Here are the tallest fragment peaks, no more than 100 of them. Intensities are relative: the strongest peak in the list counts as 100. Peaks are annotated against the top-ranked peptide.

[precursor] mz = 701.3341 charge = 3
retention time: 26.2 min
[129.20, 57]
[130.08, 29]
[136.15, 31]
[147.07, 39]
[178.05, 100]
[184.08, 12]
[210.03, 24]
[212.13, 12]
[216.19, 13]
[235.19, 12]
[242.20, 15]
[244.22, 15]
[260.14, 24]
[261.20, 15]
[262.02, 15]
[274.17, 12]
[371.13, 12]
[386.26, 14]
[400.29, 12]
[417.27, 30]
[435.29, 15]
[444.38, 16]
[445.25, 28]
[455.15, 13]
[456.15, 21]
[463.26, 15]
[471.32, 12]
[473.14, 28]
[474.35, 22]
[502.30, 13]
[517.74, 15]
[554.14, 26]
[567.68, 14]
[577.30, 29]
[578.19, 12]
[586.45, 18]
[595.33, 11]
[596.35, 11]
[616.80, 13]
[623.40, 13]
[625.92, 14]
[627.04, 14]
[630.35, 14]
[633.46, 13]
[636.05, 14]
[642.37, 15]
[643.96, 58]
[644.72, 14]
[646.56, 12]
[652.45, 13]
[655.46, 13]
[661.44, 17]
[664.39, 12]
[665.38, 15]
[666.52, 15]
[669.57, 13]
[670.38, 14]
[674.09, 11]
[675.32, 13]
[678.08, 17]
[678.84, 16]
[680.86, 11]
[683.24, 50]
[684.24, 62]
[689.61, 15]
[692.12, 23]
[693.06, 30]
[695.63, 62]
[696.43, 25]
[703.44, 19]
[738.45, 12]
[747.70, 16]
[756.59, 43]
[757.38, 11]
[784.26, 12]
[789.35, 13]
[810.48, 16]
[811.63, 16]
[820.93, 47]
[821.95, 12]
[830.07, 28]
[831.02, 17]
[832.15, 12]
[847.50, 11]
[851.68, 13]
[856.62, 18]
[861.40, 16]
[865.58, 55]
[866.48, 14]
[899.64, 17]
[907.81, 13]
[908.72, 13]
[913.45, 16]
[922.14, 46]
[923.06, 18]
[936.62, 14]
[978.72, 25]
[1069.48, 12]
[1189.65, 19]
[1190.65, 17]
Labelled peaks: 695.63 precursor-H2O+++ | 129.20 y1-H2O | 865.58 b15++ | 683.24 y12++ | 922.14 b16++ | 756.59 y13++ | 147.07 y1 | 136.15 immonium Y | 417.27 y11+++ | 830.07 b14++ | 978.72 b17++ | 260.14 y2 | 444.38 y4 | 810.48 y7 | 517.74 y9++ | 463.26 b4 | 242.20 y2-H2O | 738.45 b6
Sequence: [-17.0265]-QTYSKFDTNSHNHDALLK, 0.99
Formula: C92H136N26O31
Precursor error: -2.9 ppm
Intensity explained: 28%
Bonds covered: 10 of 17

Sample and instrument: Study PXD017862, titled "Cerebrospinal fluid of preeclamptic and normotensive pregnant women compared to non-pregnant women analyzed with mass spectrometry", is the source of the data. organism=Homo sapiens. The sample: material: cerebrospinal fluid; clinical group: preeclampsia. Cleaved with trypsin. Spectrometer: Orbitrap Fusion Lumos. Expect fragment mass errors of up to 0.5 m/z.